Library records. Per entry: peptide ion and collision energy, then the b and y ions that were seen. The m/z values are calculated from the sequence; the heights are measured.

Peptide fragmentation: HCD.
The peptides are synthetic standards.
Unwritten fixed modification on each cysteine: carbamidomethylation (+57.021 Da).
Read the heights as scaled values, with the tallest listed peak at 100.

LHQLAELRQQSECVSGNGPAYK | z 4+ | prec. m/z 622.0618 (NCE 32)
147.113 16 y1
251.150 65 b2
310.176 12 y2
379.209 23 b3
397.196 7 y8 2+
478.266 18 y4
492.293 10 b4
535.287 22 y5
545.312 10 b9 2+
563.330 7 b5
593.965 5 b15 3+
609.341 20 b10 2+
649.330 19 y6
652.857 23 b11 2+
692.373 11 b6
706.352 44 y7
717.378 43 b12 2+
793.384 100 y8
797.394 22 b13 2+
892.452 15 y9
1052.483 8 y10

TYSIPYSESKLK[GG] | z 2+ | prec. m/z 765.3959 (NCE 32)
261.156 7 y1
265.118 38 b2
352.150 35 b3
374.240 6 y2
502.335 9 y3
533.282 18 y8 2+
589.367 15 y4
589.824 2 y9 2+
718.409 5 y5
968.505 10 y7
1065.557 100 y8
1178.642 2 y9
1265.674 6 y10

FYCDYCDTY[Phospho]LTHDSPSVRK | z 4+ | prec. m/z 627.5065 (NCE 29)
147.113 5 y1
293.687 5 y5 2+
311.139 23 b2
471.170 12 b3
495.236 18 y12 3+
513.770 14 y9 2+
533.579 6 y13 3+
570.312 29 y10 2+
586.197 49 b4
586.367 20 y5
586.922 22 y14 3+
673.399 23 y6
691.827 52 y11 2+
732.962 11 y17 3+
742.351 61 y12 2+
749.260 19 b5
788.426 13 y7
799.864 100 y13 2+
879.879 23 y14 2+
961.411 5 y15 2+

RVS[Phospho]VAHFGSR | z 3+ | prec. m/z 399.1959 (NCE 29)
175.119 11 y1
233.624 2 y4 2+
256.177 4 b2
262.151 3 y2
302.154 33 y5 2+
319.172 40 y3
337.672 3 y6 2+
365.673 2 b6 2+
466.241 100 y4
522.244 3 b4
593.281 8 b5
603.300 16 y5
674.337 3 y6

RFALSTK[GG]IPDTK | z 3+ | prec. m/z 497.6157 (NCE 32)
147.113 14 y1
230.624 2 y4 2+
248.160 69 y2
287.166 2 y5 2+
304.177 2 b2
338.692 1 b6 2+
363.187 9 y3
375.214 23 b3
408.235 4 y6 2+
458.759 3 y7 2+
459.761 4 b7 2+
460.240 100 y4
488.298 35 b4
502.275 35 y8 2+
516.303 2 b8 2+
573.324 33 y5
575.330 20 b5
667.869 2 y11 2+
676.378 23 b6
815.462 6 y6
916.510 2 y7
918.516 10 b7
1031.600 3 b8